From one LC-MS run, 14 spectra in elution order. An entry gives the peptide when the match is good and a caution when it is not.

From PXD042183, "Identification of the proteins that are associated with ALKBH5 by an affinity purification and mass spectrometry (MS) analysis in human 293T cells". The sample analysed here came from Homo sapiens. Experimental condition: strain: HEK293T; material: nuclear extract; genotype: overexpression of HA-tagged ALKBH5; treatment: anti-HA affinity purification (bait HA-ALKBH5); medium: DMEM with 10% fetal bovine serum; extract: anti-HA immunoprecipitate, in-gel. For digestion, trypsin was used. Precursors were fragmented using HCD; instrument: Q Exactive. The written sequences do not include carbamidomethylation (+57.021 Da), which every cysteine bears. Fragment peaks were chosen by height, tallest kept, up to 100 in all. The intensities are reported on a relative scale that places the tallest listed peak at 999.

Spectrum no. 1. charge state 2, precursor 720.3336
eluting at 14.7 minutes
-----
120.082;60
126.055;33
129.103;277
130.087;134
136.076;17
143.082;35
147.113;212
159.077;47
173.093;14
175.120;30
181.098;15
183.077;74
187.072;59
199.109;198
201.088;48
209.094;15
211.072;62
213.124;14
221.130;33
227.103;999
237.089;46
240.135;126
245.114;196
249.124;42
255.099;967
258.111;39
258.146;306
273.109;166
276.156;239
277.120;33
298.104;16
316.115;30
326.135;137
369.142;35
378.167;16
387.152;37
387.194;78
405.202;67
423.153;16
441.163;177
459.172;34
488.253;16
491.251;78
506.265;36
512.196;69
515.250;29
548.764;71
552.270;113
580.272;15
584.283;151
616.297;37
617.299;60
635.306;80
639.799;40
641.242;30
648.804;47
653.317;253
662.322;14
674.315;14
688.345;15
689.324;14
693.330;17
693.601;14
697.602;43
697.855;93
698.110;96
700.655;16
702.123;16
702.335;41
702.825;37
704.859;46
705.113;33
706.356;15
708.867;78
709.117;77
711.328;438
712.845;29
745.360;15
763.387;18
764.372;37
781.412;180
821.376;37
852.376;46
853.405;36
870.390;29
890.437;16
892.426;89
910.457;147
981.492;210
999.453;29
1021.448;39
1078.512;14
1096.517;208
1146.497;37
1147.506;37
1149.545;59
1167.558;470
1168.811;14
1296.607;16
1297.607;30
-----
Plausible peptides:
- [Acetyl]-TEADAEKTFEEK (more likely than not, 65%)
Assigned peaks: 120.082 is immonium F, 129.103 is y1-H2O, 130.087 is y1-NH3, 147.113 is y1, 159.077 is internal AD-CO, 173.093 is internal EA-CO, 183.077 is internal EA-H2O, 187.072 is internal AD, 201.088 is internal EA, 221.130 is internal TF-CO, 245.114 is a2, 249.124 is internal TF, 255.099 is b2-H2O, 258.111 is internal ADA, 258.146 is y2-H2O, 273.109 is b2, 276.156 is y2, 277.120 is internal FE, 298.104 is internal EAD-H2O, 316.115 is internal EAD, 326.135 is b3-H2O, 378.167 is internal TFE, 387.152 is internal EADA, 405.202 is y3, 441.163 is b4-H2O, 459.172 is b4, 491.251 is y8^2, 506.265 is internal EKTF, 512.196 is b5-H2O, 548.764 is y9^2, 552.270 is y4, 584.283 is y10^2, 635.306 is y5-H2O, 639.799 is y11-H2O^2, 641.242 is b6-H2O, 648.804 is y11^2, 653.317 is y5, 711.328 is precursor-H2O^2, 781.412 is y6, 870.390 is b8-H2O, 910.457 is y7, 981.492 is y8, 1078.512 is y9-H2O, 1096.517 is y9, 1146.497 is b10-H2O, 1147.506 is b10-H2O isotope, 1149.545 is y10-H2O, 1167.558 is y10, 1296.607 is y11

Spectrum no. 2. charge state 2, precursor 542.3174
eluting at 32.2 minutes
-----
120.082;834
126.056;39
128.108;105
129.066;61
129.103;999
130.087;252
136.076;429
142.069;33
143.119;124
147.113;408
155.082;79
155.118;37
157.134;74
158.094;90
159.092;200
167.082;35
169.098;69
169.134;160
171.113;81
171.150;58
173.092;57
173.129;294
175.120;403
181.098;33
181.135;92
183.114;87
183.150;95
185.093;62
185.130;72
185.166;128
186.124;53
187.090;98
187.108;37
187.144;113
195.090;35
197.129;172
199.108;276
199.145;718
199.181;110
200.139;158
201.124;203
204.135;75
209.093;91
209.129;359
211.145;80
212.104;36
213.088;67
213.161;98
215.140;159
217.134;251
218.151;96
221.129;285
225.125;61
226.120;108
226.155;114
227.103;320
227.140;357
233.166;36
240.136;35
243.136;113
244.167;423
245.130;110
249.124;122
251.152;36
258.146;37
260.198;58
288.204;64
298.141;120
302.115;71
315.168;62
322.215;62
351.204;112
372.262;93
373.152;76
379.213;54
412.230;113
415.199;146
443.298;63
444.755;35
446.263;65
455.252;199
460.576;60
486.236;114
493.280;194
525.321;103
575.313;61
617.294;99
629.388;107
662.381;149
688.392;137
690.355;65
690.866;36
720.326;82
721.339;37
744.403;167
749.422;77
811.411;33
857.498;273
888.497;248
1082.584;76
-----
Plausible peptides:
- [Delta:H(2)C(2)]-VTLDWAKPK (highly likely, 90%)
Assigned peaks: 129.103 is y1-H2O, 130.087 is y1-NH3, 147.113 is y1, 159.092 is immonium W, 199.145 is a2, 209.129 is b2-H2O, 226.155 is y2-H2O, 227.140 is b2, 244.167 is y2, 322.215 is b3-H2O, 372.262 is y3, 373.152 is internal DWA, 415.199 is internal LDW, 443.298 is y4, 455.252 is b4, 486.236 is internal LDWA, 744.403 is y6, 857.498 is y7

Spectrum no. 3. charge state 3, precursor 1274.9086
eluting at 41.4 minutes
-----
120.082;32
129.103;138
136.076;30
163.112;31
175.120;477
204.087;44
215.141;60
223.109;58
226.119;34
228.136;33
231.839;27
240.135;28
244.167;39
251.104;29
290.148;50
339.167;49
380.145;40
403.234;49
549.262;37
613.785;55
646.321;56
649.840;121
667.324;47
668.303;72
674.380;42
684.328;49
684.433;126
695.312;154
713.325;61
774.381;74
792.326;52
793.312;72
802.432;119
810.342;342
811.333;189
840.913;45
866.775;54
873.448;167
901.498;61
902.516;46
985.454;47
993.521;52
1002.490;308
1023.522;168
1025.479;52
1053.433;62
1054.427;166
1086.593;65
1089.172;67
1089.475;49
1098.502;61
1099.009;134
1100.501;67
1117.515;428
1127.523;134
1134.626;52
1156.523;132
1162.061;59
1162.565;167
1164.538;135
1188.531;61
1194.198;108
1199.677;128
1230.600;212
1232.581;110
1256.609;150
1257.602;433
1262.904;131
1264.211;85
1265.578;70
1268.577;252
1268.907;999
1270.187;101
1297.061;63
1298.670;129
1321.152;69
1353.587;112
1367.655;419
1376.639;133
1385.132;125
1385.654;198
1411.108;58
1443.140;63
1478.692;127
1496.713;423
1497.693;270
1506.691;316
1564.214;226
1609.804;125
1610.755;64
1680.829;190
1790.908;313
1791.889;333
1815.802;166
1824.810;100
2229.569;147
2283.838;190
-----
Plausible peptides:
- ELNSNHDGADETSEKEQ[Deamidated]QEAIEHIDEVQNEIDR (less likely, 35%)
- ELNSNHDGADETSEKEQQ[Deamidated]EAIEHIDEVQNEIDR (less likely, 35%)
- ELNSN[Deamidated]HDGADETSEKEQQEAIEHIDEVQNEIDR (less likely, 10%)
- ELNSNHDGADETSEKEQQEAIEHIDEVQNEIDR at M+1 (less likely, 10%)
Assigned peaks, taking the likeliest candidate: 175.120 is y1, 215.141 is a2, 228.136 is internal LN, 290.148 is y2, 339.167 is b3-H2O, 403.234 is y3, 646.321 is y5, 667.324 is a6, 684.328 is y11^2, 695.312 is b6, 774.381 is y6, 792.326 is b7-H2O, 793.312 is b7-NH3, 810.342 is b7, 840.913 is y14^2, 873.448 is y7, 985.454 is y8-NH3, 1002.490 is y8, 1025.479 is y17-NH3^2, 1053.433 is b10, 1098.502 is y18^2, 1099.009 is y18^2 isotope, 1100.501 is y9-NH3, 1117.515 is y9, 1162.565 is y19^2, 1194.198 is y31^3, 1230.600 is y10, 1268.907 is precursor-H2O^3, 1297.061 is b23^2, 1353.587 is b24^2, 1367.655 is y11, 1376.639 is y23-H2O^2, 1385.654 is y23^2, 1411.108 is b25^2, 1443.140 is y24^2, 1478.692 is y25^2, 1496.713 is y12, 1609.804 is y13, 1680.829 is y14, 1791.889 is y15-H2O, 1815.802 is b32-H2O^2, 1824.810 is b32^2

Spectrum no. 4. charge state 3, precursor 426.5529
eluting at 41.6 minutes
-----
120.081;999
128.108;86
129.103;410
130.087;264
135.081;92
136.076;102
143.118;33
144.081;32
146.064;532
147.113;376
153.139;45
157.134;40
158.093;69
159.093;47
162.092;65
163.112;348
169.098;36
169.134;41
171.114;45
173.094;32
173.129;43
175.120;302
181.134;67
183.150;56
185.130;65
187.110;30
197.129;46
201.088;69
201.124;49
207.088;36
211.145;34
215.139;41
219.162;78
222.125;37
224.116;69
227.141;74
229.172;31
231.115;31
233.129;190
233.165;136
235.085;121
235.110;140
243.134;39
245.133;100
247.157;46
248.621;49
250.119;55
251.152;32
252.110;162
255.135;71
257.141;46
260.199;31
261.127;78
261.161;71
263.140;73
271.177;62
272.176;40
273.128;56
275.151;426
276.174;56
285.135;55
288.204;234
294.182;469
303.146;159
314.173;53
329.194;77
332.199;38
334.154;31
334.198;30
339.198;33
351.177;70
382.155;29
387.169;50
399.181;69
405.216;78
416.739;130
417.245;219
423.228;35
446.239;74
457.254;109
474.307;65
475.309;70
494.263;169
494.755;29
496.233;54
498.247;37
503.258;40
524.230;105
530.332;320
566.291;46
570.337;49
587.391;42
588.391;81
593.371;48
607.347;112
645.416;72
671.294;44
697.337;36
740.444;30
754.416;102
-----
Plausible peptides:
- [Delta:H(2)C(2)]-M[Oxidation]VNHFIAEFK (highly likely, 90%)
Assigned peaks: 120.081 is immonium F, 129.103 is y1-H2O, 130.087 is y1-NH3, 146.064 is a1, 147.113 is y1, 245.133 is a2, 273.128 is b2, 276.174 is y2-H2O, 294.182 is y2, 314.173 is internal IAE, 332.199 is internal FIA, 351.177 is internal VNH, 387.169 is b3, 399.181 is internal NHF, 405.216 is y3-H2O, 423.228 is y3, 446.239 is y7^2, 494.263 is y4, 494.755 is y8-NH3^2, 496.233 is a4, 498.247 is internal VNHF, 503.258 is y8^2, 524.230 is b4, 607.347 is y5, 671.294 is b5, 754.416 is y6

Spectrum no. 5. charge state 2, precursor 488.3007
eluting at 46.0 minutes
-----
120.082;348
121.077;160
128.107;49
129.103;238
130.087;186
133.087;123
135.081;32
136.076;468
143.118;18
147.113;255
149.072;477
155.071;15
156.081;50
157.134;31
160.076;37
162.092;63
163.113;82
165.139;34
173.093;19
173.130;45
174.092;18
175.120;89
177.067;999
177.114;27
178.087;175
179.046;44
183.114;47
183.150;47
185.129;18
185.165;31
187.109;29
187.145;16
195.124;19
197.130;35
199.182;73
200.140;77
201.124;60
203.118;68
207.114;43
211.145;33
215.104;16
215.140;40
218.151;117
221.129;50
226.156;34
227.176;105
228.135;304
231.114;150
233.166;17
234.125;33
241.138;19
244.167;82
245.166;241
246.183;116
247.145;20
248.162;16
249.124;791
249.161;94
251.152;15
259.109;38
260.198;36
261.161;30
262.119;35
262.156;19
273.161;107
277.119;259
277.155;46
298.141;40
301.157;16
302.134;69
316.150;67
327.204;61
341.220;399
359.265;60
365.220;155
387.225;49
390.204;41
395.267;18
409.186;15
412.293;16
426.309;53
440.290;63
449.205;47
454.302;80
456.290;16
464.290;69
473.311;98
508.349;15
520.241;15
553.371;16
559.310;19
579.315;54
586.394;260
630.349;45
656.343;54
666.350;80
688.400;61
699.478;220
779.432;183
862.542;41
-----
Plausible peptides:
- [Acetyl]-AYILNLVK (highly likely, 85%)
Assigned peaks: 129.103 is y1-H2O, 130.087 is y1-NH3, 136.076 is immonium Y, 147.113 is y1, 246.183 is y2, 249.124 is a2, 259.109 is b2-H2O, 277.119 is b2, 327.204 is internal NLV, 341.220 is internal ILN, 359.265 is y3, 390.204 is b3, 440.290 is internal LNLV, 454.302 is internal ILNL, 473.311 is y4, 586.394 is y5, 699.478 is y6, 862.542 is y7

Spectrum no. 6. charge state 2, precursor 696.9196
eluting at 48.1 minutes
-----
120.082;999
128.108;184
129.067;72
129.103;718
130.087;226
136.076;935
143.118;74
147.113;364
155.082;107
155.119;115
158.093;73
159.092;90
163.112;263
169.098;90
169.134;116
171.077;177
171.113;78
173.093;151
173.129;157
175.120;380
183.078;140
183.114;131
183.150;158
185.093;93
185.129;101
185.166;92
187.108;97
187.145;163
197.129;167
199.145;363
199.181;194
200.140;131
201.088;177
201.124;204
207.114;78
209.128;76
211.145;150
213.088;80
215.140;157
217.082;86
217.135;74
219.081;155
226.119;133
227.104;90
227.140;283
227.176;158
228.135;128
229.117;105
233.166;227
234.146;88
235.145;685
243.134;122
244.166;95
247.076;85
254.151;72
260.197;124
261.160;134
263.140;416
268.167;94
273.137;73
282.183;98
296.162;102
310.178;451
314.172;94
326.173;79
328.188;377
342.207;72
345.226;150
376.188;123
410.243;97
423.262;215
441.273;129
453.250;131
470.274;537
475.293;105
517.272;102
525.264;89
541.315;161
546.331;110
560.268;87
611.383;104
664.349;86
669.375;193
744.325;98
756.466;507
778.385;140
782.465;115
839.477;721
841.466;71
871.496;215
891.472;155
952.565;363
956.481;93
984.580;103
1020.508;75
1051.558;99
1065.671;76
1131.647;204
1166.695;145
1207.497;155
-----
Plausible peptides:
- [Acetyl]-LATLLGLQAPPTR (highly likely, 85%)
Assigned peaks: 128.108 is a1, 158.093 is y1-NH3, 175.120 is y1, 199.145 is a2, 209.128 is b2-H2O, 227.140 is b2, 296.162 is internal PPT, 310.178 is b3-H2O, 328.188 is b3, 410.243 is internal LQAP, 423.262 is b4-H2O, 441.273 is b4, 453.250 is y4-NH3, 470.274 is y4, 541.315 is y5, 611.383 is b6, 669.375 is y6, 839.477 is y8, 952.565 is y9, 1166.695 is y11

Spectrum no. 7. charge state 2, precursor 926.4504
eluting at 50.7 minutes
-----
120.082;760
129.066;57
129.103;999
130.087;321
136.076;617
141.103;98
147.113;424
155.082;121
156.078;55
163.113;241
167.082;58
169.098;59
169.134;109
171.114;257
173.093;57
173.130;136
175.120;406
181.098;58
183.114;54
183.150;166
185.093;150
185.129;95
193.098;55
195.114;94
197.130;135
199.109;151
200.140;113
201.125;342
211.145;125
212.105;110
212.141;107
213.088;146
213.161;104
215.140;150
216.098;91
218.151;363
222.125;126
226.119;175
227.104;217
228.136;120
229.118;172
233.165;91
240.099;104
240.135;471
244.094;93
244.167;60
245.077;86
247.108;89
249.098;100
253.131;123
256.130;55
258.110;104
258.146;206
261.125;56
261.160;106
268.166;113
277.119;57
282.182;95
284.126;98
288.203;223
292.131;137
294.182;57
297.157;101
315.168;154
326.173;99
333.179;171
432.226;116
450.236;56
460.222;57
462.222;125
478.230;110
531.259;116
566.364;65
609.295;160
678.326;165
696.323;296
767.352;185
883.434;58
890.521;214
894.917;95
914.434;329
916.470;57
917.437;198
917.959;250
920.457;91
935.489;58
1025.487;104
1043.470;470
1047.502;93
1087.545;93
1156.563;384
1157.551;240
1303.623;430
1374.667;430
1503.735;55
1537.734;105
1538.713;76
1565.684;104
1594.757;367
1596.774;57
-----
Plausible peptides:
- [Acetyl]-SKGYAFIEFASFEDAK (more likely than not, 80%)
- SK[Acetyl]GYAFIEFASFEDAK (less likely, 10%)
These differ only in where the modification sits.
Assigned peaks, taking the likeliest candidate: 120.082 is immonium F, 129.103 is y1-H2O, 130.087 is y1-NH3, 136.076 is immonium Y, 147.113 is y1, 200.140 is y2-H2O, 201.125 is y2-NH3, 218.151 is y2, 233.165 is internal FI-CO, 240.135 is b2-H2O, 245.077 is internal ED, 258.146 is b2, 261.160 is internal FI, 277.119 is internal EF, 292.131 is internal GYA, 297.157 is b3-H2O, 315.168 is b3, 333.179 is y3, 450.236 is a4, 460.222 is b4-H2O, 462.222 is y4, 478.230 is b4, 531.259 is b5-H2O, 609.295 is y5, 678.326 is b6-H2O, 767.352 is y7, 914.434 is y8, 917.437 is precursor-H2O^2, 920.457 is b8-H2O, 1043.470 is y9, 1156.563 is b10, 1303.623 is y11, 1374.667 is y12, 1537.734 is y13, 1594.757 is y14

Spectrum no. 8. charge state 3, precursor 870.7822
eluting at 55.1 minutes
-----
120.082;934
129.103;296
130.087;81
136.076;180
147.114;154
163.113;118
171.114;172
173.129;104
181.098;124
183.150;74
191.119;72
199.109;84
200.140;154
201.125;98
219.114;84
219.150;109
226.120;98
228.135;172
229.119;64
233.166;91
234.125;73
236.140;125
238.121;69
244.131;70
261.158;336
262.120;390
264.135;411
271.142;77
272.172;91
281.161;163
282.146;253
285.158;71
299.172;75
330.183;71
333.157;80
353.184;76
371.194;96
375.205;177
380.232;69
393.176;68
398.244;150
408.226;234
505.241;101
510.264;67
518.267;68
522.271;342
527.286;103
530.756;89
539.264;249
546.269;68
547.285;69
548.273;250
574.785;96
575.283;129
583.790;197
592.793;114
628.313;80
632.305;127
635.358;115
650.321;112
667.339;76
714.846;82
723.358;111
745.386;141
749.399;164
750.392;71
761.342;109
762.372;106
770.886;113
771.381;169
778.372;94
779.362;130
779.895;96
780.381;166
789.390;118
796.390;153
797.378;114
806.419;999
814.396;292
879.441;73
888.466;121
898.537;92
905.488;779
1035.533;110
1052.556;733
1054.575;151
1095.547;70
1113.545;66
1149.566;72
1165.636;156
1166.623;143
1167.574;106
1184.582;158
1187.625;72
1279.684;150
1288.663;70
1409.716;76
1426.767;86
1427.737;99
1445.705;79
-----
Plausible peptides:
- [Acetyl]-QKVEGTEPTTAFNLFVGNLNFNK (highly likely, 85%)
Assigned peaks: 120.082 is immonium F, 129.103 is y1-H2O, 130.087 is y1-NH3, 147.114 is y1, 171.114 is internal PT-CO, 181.098 is internal PT-H2O, 191.119 is internal AF-CO, 199.109 is internal PT, 200.140 is internal NL-CO, 201.125 is internal VE-CO, 219.114 is internal AF, 228.135 is internal NL, 229.119 is internal VE, 234.125 is internal FN-CO, 244.131 is y2-NH3, 261.158 is y2, 262.120 is internal FN, 271.142 is internal VGN, 281.161 is b2-H2O, 282.146 is b2-NH3, 285.158 is internal GNL, 299.172 is b2, 333.157 is internal AFN, 371.194 is internal PTTA, 375.205 is y6^2, 380.232 is b3-H2O, 398.244 is b3, 408.226 is y3, 505.241 is y4-NH3, 510.264 is b4-NH3, 518.267 is y9-NH3^2, 522.271 is y4, 527.286 is b4, 548.273 is b10-H2O^2, 583.790 is b11-H2O^2, 592.793 is b11^2, 632.305 is internal PTTAFN, 635.358 is y5, 667.339 is b6-H2O, 714.846 is b13-NH3^2, 723.358 is b13^2, 749.399 is y6, 770.886 is b14-H2O^2, 771.381 is b14-NH3^2, 779.895 is b14^2, 789.390 is y7-NH3, 796.390 is b7-H2O, 797.378 is b7-NH3, 806.419 is y7, 814.396 is b7, 888.466 is y8-NH3, 905.488 is y8, 1035.533 is y9-NH3, 1052.556 is y9, 1095.547 is b10-H2O, 1113.545 is b10, 1165.636 is y10, 1167.574 is b11-NH3, 1184.582 is b11, 1279.684 is y11, 1409.716 is y12-NH3, 1426.767 is y12, 1445.705 is b13

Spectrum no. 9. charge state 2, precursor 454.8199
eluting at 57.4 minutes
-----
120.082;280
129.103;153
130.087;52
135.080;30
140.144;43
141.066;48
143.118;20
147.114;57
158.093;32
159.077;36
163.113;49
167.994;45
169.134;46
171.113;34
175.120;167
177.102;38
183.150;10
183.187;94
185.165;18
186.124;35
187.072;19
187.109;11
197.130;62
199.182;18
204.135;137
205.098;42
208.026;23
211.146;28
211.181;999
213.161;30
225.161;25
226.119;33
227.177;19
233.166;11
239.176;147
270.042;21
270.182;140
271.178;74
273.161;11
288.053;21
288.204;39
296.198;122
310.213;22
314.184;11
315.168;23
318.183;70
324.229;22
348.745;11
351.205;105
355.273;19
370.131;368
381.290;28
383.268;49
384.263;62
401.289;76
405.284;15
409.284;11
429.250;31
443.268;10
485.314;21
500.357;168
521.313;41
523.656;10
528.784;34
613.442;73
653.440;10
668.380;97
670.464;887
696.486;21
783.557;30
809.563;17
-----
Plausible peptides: no confident match

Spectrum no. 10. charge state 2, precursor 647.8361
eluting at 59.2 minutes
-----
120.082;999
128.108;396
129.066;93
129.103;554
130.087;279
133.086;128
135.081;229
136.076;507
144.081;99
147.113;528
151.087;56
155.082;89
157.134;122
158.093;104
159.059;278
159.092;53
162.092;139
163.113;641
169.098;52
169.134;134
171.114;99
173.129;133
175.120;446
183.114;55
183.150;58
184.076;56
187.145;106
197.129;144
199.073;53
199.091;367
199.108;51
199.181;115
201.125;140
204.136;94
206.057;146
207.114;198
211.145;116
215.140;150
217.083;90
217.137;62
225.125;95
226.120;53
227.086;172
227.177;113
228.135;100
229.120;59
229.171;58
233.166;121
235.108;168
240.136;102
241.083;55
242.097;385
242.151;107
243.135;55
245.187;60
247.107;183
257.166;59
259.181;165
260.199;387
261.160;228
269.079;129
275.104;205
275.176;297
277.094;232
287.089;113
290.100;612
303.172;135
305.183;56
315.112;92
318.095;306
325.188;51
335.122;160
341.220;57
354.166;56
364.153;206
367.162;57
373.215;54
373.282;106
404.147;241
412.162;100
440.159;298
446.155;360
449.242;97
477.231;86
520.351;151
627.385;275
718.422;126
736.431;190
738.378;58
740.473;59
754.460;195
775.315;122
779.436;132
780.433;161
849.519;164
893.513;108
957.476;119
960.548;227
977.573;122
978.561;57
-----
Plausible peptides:
- [Delta:H(2)C(2)]-CMQLTDFILK (highly likely, 90%)
Assigned peaks: 120.082 is immonium F, 129.103 is y1-H2O, 130.087 is y1-NH3, 147.113 is y1, 159.059 is a1, 260.199 is y2, 290.100 is a2, 318.095 is b2, 364.153 is internal TDF, 373.282 is y3, 446.155 is b3, 520.351 is y4, 718.422 is y6-H2O, 736.431 is y6, 775.315 is b6, 849.519 is y7, 960.548 is y8-NH3, 977.573 is y8

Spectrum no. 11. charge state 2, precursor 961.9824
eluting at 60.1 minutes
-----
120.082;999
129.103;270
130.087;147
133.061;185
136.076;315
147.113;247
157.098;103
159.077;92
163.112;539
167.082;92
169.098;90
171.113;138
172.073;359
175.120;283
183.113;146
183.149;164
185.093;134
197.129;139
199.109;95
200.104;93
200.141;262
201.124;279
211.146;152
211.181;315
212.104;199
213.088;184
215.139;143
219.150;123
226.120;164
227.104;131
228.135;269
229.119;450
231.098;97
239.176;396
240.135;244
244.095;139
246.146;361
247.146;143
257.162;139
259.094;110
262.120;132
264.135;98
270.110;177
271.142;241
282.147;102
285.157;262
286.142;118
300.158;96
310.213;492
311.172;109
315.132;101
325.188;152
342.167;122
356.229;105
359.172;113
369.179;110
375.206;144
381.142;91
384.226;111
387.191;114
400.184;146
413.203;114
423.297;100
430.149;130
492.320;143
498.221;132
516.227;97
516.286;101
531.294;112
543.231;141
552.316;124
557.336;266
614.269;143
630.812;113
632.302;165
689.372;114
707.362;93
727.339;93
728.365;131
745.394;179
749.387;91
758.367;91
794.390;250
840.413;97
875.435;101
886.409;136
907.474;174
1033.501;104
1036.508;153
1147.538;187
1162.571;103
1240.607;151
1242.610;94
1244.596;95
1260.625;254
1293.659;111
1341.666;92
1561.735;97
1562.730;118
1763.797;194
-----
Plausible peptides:
- VEGTEPTTAFNLFVGNLN (almost certain, 99%)
Assigned peaks: 120.082 is immonium F, 133.061 is y1, 201.124 is a2, 228.135 is y2-H2O, 229.119 is b2, 246.146 is y2, 271.142 is internal VGN, 282.147 is internal PTT-H2O, 285.157 is internal GNL, 286.142 is b3, 300.158 is internal PTT, 369.179 is b4-H2O, 375.206 is internal FNL, 384.226 is internal VGNL, 387.191 is b4, 400.184 is y4-NH3, 498.221 is b5-H2O, 516.227 is b5, 516.286 is y5, 886.409 is b9, 1033.501 is b10, 1147.538 is b11, 1242.610 is b12-H2O, 1260.625 is b12, 1293.659 is y12-NH3

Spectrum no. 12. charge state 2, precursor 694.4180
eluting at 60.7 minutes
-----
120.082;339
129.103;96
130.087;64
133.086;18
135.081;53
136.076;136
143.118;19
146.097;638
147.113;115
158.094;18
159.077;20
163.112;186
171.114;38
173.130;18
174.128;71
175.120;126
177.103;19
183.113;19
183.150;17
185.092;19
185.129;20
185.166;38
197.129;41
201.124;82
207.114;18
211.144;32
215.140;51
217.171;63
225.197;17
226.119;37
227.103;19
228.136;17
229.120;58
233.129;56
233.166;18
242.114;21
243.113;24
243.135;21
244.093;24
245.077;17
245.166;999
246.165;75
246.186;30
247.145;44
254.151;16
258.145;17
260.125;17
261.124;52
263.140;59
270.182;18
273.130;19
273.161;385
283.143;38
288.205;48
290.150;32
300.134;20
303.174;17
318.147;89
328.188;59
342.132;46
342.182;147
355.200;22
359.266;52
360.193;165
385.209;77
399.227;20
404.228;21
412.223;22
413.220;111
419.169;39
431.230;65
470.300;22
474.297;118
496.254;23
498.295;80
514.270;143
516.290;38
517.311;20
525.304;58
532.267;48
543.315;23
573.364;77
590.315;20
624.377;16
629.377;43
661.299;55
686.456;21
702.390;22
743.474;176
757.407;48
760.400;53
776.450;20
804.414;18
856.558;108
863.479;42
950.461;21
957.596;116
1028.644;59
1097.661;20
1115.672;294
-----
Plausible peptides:
- [Delta:H(2)C(2)]-VFSATLGLVDIVK (more likely than not, 80%)
Assigned peaks: 120.082 is immonium F, 129.103 is y1-H2O, 130.087 is y1-NH3, 143.118 is internal LG-CO, 147.113 is y1, 159.077 is internal SA, 171.114 is internal LG, 197.129 is internal TL-H2O, 201.124 is internal DI-CO, 215.140 is internal TL, 229.120 is internal DI, 242.114 is internal SAT-H2O, 245.166 is a2, 260.125 is internal SAT, 270.182 is internal GLV, 273.161 is b2, 328.188 is internal LVD, 342.182 is b3-H2O, 359.266 is y3, 360.193 is b3, 385.209 is internal GLVD, 413.220 is b4-H2O, 431.230 is b4, 470.300 is y9-H2O^2, 474.297 is y4, 514.270 is b5-H2O, 532.267 is b5, 573.364 is y5, 686.456 is y6, 702.390 is b7, 743.474 is y7, 856.558 is y8, 957.596 is y9, 1028.644 is y10, 1097.661 is y11-H2O, 1115.672 is y11

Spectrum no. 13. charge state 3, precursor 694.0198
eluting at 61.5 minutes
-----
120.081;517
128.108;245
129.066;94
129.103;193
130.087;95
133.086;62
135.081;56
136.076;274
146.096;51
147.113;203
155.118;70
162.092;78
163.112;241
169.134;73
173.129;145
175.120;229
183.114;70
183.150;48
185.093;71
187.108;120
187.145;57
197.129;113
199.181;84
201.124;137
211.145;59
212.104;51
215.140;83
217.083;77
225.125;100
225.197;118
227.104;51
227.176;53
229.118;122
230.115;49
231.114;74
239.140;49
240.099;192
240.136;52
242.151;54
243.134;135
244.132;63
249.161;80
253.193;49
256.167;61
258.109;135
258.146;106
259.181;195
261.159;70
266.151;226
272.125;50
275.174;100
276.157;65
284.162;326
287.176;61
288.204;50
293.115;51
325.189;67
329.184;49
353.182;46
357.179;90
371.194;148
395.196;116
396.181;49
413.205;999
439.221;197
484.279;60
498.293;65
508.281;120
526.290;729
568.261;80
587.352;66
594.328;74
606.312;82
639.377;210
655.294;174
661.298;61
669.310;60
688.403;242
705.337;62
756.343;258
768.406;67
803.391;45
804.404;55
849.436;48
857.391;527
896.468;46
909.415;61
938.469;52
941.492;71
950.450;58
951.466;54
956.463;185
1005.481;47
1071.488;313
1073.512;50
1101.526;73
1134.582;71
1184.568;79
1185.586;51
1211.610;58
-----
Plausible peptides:
- [Acetyl]-IQEIIEQLDVTTSEYEK (highly likely, 85%)
Assigned peaks: 128.108 is a1, 129.103 is y1-H2O, 130.087 is y1-NH3, 136.076 is immonium Y, 147.113 is y1, 173.129 is internal VT-CO, 183.114 is internal VT-H2O, 199.181 is internal II-CO, 201.124 is internal VT, 215.140 is internal EI-CO, 217.083 is internal SE, 225.125 is internal EI-H2O, 227.176 is internal II, 229.118 is internal LD, 230.115 is internal QE-CO, 240.099 is internal QE-H2O, 242.151 is internal QL, 243.134 is internal EI, 256.167 is a2, 258.109 is internal QE, 258.146 is y2-H2O, 266.151 is b2-H2O, 276.157 is y2, 284.162 is b2, 293.115 is internal EY, 353.182 is internal QEI-H2O, 357.179 is internal QLD, 371.194 is internal QEI, 395.196 is b3-H2O, 396.181 is b3-NH3, 413.205 is b3, 439.221 is y3, 484.279 is internal QEII, 498.293 is a4, 508.281 is b4-H2O, 526.290 is b4, 568.261 is y4, 639.377 is b5, 655.294 is y5, 756.343 is y6, 857.391 is y7, 896.468 is b7, 956.463 is y8, 1071.488 is y9, 1184.568 is y10

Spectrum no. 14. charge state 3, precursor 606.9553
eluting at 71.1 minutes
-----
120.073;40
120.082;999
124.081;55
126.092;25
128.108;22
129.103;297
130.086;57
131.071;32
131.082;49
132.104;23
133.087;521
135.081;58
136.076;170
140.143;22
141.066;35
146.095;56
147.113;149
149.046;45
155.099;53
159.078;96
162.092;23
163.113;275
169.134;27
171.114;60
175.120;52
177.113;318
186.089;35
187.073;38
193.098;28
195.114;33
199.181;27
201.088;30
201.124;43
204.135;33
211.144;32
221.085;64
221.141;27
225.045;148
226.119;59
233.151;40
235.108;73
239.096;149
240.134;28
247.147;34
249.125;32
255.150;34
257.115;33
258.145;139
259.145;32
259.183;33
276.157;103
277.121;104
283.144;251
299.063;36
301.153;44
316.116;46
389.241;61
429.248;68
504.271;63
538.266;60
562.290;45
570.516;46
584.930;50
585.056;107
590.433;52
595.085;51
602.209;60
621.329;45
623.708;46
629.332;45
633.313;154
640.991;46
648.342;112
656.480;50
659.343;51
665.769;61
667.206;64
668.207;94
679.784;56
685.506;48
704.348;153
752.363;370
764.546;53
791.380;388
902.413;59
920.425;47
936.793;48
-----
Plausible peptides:
- [Acetyl]-KFGYVDFESAEDLEK (more likely than not, 80%)
Assigned peaks: 120.082 is immonium F, 129.103 is y1-H2O, 130.086 is y1-NH3, 136.076 is immonium Y, 147.113 is y1, 171.114 is b1, 258.145 is y2-H2O, 276.157 is y2, 301.153 is b2-NH3, 316.116 is internal AED, 389.241 is y3, 504.271 is y4, 538.266 is b4, 633.313 is y5, 704.348 is y6, 752.363 is b6, 791.380 is y7, 902.413 is y8-H2O, 920.425 is y8